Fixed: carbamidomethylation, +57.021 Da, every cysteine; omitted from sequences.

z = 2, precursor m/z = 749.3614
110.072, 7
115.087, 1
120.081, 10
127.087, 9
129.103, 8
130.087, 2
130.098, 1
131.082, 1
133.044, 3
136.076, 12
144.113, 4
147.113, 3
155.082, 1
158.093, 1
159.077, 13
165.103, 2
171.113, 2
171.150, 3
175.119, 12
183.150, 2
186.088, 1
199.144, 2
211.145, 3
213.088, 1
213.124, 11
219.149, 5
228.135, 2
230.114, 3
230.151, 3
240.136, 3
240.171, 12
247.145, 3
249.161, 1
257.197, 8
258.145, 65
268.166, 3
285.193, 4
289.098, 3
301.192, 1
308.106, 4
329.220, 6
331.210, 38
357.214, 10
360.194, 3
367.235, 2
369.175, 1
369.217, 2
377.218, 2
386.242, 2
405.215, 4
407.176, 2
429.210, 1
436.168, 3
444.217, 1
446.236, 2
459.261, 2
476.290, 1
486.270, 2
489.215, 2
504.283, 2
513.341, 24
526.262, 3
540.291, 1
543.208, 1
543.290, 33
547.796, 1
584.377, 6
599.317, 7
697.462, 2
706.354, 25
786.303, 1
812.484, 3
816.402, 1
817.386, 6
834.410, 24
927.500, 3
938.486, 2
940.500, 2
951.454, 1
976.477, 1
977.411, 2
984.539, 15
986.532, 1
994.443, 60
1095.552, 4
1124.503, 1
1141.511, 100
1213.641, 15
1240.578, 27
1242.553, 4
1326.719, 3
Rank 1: TGVVFCQYPDGVR, probability 99%
Matched intensity: 70%; Bonds covered: 10 of 12
Ion assignments: {"175.119": "y(1) +R", "331.210": "y(3) +GV", "446.236": "y(4) +D", "543.290": "y(5) +P", "706.354": "y(6) +Y", "834.410": "y(7) +Q", "994.443": "y(8) +C", "1141.511": "y(9) +F", "1240.578": "y(10) +V", "159.077": "b(2) +TG", "258.145": "b(3) +V", "357.214": "b(4) +V", "504.283": "b(5) +F", "158.093": "y(1)-NH3", "429.210": "y(4)-NH3", "526.262": "y(5)-NH3", "816.402": "y(7)-H2O", "817.386": "y(7)-NH3", "977.411": "y(8)-NH3", "489.215": "y(8)-NH3++", "240.136": "b(3)-H2O", "486.270": "b(5)-H2O", "131.082": "a(2)", "230.151": "a(3)", "329.220": "a(4)", "476.290": "a(5)", "171.150": "internal VV-CO", "199.144": "internal VV", "213.088": "internal PD", "219.149": "internal VF-CO", "247.145": "internal VF", "289.098": "internal CQ", "308.106": "internal FC", "369.175": "internal PDGV", "407.176": "internal VFC", "436.168": "internal FCQ", "120.081": "immonium F", "133.044": "immonium C(cam)", "136.076": "immonium Y"}

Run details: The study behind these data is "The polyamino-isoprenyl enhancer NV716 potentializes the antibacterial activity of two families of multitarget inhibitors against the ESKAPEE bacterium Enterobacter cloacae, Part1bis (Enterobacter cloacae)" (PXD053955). Sample organism: Enterobacter cloacae. The sample: strain: ATCC 23355; material: cell lysate; extract: streptavidin enrichment of click-labelled proteins. Cleavage enzyme: trypsin. Instrument used: Q Exactive Plus. The peak lists were processed by MaxQuant, which moves fragments of known charge to their 1+ m/z.